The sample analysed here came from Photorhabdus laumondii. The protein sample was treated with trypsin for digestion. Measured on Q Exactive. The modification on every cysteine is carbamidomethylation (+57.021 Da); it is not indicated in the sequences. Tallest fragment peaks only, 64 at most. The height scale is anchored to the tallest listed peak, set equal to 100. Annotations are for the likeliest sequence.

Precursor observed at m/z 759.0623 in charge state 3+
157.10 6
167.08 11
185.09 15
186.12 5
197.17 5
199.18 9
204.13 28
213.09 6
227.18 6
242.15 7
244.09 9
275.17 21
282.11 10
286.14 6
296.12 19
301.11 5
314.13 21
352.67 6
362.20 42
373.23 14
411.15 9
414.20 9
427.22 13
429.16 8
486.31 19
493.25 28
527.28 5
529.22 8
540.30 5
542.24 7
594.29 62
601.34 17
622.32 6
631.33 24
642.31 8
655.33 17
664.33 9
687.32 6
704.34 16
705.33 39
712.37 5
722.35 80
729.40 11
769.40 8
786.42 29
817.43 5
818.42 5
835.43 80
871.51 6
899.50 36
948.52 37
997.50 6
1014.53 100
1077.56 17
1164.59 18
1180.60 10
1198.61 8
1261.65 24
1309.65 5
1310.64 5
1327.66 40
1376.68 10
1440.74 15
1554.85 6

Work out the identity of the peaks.
204.13 y2; 275.17 y3; 362.20 y4; 493.25 y5; 594.29 y6; 722.35 y7; 835.43 y8; 948.52 y9; 1077.56 y10; 1164.59 y11; 1261.65 y12; 631.33 y12^2; 1376.68 y13; 373.23 b3; 486.31 b4; 601.34 b5; 729.40 b6; 786.42 b7; 899.50 b8; 1014.53 b9; 1198.61 b11; 1327.66 b12; 664.33 b12^2; 1440.74 b13; 186.12 y2-H2O; 704.34 y7-H2O; 705.33 y7-NH3; 352.67 y7-H2O^2; 817.43 y8-H2O; 622.32 y12-H2O^2; 712.37 b6-NH3; 769.40 b7-NH3; 997.50 b9-NH3; 1180.60 b11-H2O; 1309.65 b12-H2O; 1310.64 b12-NH3; 655.33 b12-H2O^2; 871.51 a8; 157.10 internal-PS-CO; 167.08 internal-PS-H2O; 185.09 internal-PS; 199.18 internal-IL-CO; 213.09 internal-DP; 227.18 internal-IL; 242.15 internal-LQ; 244.09 internal-DQ; 286.14 internal-GID; 296.12 internal-PSE-H2O; 301.11 internal-DQG; 314.13 internal-PSE; 414.20 internal-LDQG; 427.22 internal-PSEL; 429.16 internal-DPSE; 540.30 internal-PSELL; 818.42 y8-H2O 13C

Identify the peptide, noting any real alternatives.
- KMILDQGIDPSELLQTMSAGK, confident

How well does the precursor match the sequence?
m/z calculated: 759.0606. Resulting error: +2.2 ppm.

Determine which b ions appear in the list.
b3, b4, b5, b6, b7, b8, b9, b11, b12 and b13.

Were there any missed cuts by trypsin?
Uncut after K1; total 1.